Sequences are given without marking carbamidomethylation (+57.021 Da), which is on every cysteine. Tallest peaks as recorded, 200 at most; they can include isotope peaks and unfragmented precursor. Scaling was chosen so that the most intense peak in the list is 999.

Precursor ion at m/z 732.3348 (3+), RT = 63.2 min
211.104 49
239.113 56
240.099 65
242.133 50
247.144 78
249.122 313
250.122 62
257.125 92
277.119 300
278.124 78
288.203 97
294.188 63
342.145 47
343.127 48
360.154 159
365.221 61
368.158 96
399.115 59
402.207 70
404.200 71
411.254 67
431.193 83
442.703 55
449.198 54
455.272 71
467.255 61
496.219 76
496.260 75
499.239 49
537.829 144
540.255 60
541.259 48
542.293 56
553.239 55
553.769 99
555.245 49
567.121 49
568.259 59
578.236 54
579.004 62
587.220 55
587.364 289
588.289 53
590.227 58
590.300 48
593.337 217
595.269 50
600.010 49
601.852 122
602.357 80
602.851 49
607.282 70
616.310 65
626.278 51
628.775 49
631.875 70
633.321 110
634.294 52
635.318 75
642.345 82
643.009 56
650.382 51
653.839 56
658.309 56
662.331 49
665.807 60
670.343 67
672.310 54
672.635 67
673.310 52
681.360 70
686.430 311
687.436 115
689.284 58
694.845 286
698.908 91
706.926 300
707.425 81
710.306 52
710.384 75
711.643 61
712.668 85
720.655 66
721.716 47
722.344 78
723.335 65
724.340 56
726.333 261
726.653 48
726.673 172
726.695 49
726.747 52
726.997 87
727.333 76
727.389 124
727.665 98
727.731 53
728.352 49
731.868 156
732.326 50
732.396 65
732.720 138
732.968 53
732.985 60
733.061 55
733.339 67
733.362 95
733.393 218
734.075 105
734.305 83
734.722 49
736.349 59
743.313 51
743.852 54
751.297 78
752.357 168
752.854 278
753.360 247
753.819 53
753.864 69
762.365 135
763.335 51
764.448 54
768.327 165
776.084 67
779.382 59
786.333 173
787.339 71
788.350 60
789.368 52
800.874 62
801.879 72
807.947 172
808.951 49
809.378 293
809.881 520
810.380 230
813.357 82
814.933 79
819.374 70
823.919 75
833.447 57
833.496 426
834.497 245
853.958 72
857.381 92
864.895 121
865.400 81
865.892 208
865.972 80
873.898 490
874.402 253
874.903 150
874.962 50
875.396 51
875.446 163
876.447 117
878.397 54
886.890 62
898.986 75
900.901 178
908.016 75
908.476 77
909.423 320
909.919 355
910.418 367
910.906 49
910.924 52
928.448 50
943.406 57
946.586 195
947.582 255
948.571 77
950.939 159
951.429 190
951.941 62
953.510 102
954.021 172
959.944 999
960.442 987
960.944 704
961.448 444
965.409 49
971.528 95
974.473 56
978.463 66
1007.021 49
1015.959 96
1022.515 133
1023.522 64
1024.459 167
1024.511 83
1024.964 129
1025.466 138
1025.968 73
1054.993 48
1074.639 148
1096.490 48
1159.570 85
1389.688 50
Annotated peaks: y17++ = 959.944; y17++ M+1 = 960.442; y17++ M+2 = 960.944; y14++ M+1 = 809.881; y15++ = 873.898; y17++ M+3 = 961.448; y16++ M+2 = 910.418; y16++ M+1 = 909.919; y16++ = 909.423; a2 = 249.122; b2 = 277.119; y14++ = 809.378; y12++ = 694.845; y13++ M+1 = 752.854; prec-H2O+++ = 726.333; y15++ M+1 = 874.402; y13++ M+2 = 753.360; y14++ M+2 = 810.380; y17-NH3++ = 951.429; y16-NH3++ = 900.901; prec-H2O+++ M+1 = 726.673; y13++ = 752.357; y18++ = 1024.459; y7 = 875.446; b3-H2O = 360.154; y17-H2O++ = 950.939; y15++ M+2 = 874.903; y18++ M+2 = 1025.466; y6 = 762.365; y8 = 1022.515; y18++ M+1 = 1024.964; y15-H2O++ = 864.895; y7 M+1 = 876.447; y5 = 633.321; y18-NH3++ = 1015.959; y9 = 1159.570; b4-H2O = 431.193; y15-H2O++ M+1 = 865.400; b2 M+1 = 278.124; y4 = 496.260; y18++ M+3 = 1025.968; y13++ M+3 = 753.864; y8 M+1 = 1023.522; y14-NH3++ = 800.874; y3 = 365.221; b4 = 449.198; y13-NH3++ = 743.852; y16++ M+3 = 910.924; prec-NH3+++ = 726.653
Peptide candidates:
- FETAENN(+0.98)GTAHFLEHMAFK | 98%
Modified residues: deamidation on N7; Calculated monoisotopic mass: 2193.9790 Da; Precursor mass error: +1.6 ppm; Backbone bonds with an ion: 14 of 18

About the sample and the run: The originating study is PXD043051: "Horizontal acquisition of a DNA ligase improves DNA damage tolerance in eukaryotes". The sample is from Adineta vaga. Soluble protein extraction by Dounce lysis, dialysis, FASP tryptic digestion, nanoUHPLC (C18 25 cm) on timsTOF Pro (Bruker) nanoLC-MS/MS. Conditions of this sample: material: whole animal soluble protein extract. Proteins were digested with trypsin. Instrument of acquisition: timsTOF Pro.